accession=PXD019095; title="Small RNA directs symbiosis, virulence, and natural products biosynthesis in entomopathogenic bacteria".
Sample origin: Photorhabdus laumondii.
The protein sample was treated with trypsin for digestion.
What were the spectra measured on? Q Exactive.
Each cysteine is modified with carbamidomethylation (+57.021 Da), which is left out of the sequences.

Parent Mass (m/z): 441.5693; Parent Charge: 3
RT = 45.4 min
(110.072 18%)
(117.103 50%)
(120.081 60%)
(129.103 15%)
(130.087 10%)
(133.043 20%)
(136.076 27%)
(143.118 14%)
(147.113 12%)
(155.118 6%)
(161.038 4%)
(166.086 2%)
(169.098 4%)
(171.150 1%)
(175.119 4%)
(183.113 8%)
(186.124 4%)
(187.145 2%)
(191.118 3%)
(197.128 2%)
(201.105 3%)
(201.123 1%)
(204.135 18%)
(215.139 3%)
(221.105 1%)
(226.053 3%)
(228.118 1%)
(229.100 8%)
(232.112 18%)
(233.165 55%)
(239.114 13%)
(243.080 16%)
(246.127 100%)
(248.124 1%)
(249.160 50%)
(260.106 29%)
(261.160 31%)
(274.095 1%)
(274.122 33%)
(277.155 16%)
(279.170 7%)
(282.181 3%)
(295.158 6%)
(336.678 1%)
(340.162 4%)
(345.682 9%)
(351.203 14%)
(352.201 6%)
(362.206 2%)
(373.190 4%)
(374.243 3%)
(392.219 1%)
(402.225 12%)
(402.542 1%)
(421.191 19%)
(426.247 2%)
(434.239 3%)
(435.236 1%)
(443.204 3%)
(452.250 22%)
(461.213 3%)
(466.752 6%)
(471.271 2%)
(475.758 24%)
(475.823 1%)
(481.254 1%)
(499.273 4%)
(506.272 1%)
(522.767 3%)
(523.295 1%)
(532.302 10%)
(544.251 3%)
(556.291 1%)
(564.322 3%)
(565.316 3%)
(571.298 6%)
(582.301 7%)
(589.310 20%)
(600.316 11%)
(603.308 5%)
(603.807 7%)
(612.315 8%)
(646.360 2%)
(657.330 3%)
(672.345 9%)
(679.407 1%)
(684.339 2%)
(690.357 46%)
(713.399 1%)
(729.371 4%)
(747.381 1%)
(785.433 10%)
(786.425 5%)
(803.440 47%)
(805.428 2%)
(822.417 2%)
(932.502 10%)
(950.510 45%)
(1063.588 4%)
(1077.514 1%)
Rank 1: VCLFLTHTFGK (firm)
Error: +0.6 ppm
Intensity explained: 73%
Bond coverage: 10 of 10
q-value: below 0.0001
Protein match: PAS domain-containing protein (GPY51_04705, A0A6L9JP81)
Position in protein: 83-93
Protein's organism: Photorhabdus laumondii
Measured neutral mass: 1321.686 Da
Order not shown by the fragments: none
Fragment annotation: H immonium (110.072), F immonium (120.081), y1-H2O+ (129.103), y1-NH3+ (130.087), C(cam) immonium (133.043), y1+ (147.113), y2-H2O+ (186.124), LT-CO internal (187.145), LT-H2O internal (197.128), y2+ (204.135), LT internal (215.139), TH-H2O internal (221.105), a2+ (232.112), LF-CO internal (233.165), TH internal (239.114), CL-CO internal (246.127), b2+ (260.106), LF internal (261.160), CL internal (274.122), y5++ (295.158), y6-H2O++ (336.678), THT internal (340.162), y6++ (345.682), y3+ (351.203), LTH internal (352.201), FLT internal (362.206), b3+ (373.190), LFL internal (374.243), y7++ (402.225), CLF internal (421.191), y4-H2O+ (434.239), y4-H2O+ M+1 (435.236), HTFG internal (443.204), y4+ (452.250), y8-H2O++ (466.752), y8++ (475.758), FLTH internal (499.273), y9-H2O++ (523.295), y9++ (532.302), y5-H2O+ (571.298), y5+ (589.310), y10-H2O++ (603.308), y10-NH3++ (603.807), y10++ (612.315), y6-H2O+ (672.345), y6+ (690.357), y7-H2O+ (785.433), y7-H2O+ M+1 (786.425), y7+ (803.440), y8-H2O+ (932.502), y8+ (950.510), y9+ (1063.588)